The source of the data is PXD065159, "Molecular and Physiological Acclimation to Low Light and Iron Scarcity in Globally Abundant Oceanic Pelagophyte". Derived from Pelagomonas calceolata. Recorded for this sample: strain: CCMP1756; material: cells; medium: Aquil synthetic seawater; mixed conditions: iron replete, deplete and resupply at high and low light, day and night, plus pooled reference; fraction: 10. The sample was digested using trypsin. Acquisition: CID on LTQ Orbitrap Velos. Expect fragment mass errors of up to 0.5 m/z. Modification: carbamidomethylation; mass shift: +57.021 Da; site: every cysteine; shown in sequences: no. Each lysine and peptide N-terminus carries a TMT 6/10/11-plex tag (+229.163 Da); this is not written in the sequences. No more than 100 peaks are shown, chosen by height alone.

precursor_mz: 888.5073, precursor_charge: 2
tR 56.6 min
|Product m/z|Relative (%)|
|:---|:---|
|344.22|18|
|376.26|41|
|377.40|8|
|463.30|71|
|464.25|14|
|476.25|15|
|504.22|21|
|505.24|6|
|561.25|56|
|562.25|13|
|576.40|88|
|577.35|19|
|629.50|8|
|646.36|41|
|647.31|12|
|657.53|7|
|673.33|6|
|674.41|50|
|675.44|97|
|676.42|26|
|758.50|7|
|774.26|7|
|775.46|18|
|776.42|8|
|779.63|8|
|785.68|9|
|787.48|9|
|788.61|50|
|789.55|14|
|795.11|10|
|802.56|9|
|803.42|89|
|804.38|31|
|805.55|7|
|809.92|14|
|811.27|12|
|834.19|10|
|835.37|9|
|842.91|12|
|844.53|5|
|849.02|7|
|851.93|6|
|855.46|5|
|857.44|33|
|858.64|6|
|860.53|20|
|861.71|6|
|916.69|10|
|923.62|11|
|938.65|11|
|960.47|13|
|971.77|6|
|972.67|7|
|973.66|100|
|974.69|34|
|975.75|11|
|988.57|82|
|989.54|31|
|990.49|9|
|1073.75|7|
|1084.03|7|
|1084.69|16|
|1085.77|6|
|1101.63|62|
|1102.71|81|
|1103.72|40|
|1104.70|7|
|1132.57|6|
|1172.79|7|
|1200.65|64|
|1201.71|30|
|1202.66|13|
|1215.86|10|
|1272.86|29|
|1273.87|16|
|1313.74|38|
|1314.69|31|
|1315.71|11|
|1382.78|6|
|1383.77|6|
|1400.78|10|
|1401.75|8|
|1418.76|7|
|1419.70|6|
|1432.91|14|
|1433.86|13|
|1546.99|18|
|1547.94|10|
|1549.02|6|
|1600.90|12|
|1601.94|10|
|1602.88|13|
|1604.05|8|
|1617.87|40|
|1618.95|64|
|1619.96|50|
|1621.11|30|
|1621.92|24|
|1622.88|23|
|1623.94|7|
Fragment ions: 973.66 y_7, 675.44 y_4, 803.42 b_5, 576.40 y_3, 988.57 b_7, 1102.71 y_8, 463.30 y_2, 1200.65 b_9, 1101.63 b_8, 561.25 b_3, 674.41 b_4, 788.61 y_5, 646.36 a_4, 376.26 y_1, 1103.72 y_8 M+1, 1313.74 b_10, 974.69 y_7 M+1, 989.54 b_7 M+1, 1314.69 b_10 M+1, 804.38 b_5 M+1, 1201.71 b_9 M+1, 1272.86 y_10, 676.42 y_4 M+1, 504.22 b_2, 860.53 b_6, 577.35 y_3 M+1, 344.22 b_1, 775.46 a_5, 1273.87 y_10 M+1, 1084.69 y_8-H2O, 476.25 a_2, 1432.91 y_11, 789.55 y_5 M+1, 464.25 y_2 M+1, 960.47 a_7, 562.25 b_3 M+1, 1433.86 y_11 M+1, 916.69 y_6, 1215.86 y_9, 1400.78 b_11, 1401.75 b_11 M+1, 377.40 y_1 M+1, 861.71 b_6 M+1, 1382.78 b_11-H2O, 505.24 b_2 M+1, 1085.77 y_8-H2O M+1
Peptide candidates:
#1 NCGIEGQIVLSK | 99%
Theoretical neutral mass: 1775.0017 Da | Share of listed intensity explained: 70% | Precursor neutral mass: 1775.000 Da | Order not shown by the fragments: none